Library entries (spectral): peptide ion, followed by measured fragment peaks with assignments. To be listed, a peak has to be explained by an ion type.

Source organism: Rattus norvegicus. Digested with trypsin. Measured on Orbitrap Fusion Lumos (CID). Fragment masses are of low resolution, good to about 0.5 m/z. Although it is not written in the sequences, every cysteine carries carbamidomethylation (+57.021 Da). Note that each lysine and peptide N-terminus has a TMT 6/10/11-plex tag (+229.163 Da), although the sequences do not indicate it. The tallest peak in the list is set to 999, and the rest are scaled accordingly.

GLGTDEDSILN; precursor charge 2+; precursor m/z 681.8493
246.2 187 y2
672.9 85 parent-H2O++
986.5 67 b8-H2O
1004.4 113 b8
1117.6 999 b9
1118.7 43 b9 isotope
1230.6 170 b10
Conf.: almost certain, 99%

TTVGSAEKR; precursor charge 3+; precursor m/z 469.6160
175.2 90 y1
266.7 999 y2++
432.3 90 b2
463.7 734 parent-H2O+++
531.4 61 b3
538.9 137 y8++
588.4 102 b4
616.8 422 b8++
675.3 57 b5
746.4 44 b6
875.5 333 b7
Conf.: almost certain, 99%

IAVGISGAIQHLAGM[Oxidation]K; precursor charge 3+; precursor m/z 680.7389
376.3 196 y1
451.3 186 y6++
580.3 288 y3
639.1 999 b11++
651.3 813 y4
652.4 222 y4 isotope
695.6 649 b12++
730.9 321 b13++
759.7 232 b14++
764.5 280 y5
898.5 236 b8
899.5 127 b8 isotope
901.5 184 y6
1012.6 116 y7-NH3
1139.7 242 b10
1140.7 179 b10 isotope
Conf.: almost certain, 99%

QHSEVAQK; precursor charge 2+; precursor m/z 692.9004
330.2 58 a1
358.3 192 b1
376.2 104 y1
467.4 53 a2
487.3 59 y2-NH3
495.2 103 b2
504.3 130 y2
575.3 227 y3
582.3 72 b3
657.5 41 y4-NH3
674.5 540 y4
675.3 177 y4 isotope
684.0 999 parent-H2O++
711.2 281 b4
785.4 36 y5-H2O
803.5 79 y5
810.4 140 b5
881.4 88 b6
890.6 322 y6
1009.6 133 b7
1027.6 505 y7
Conf.: almost certain, 99%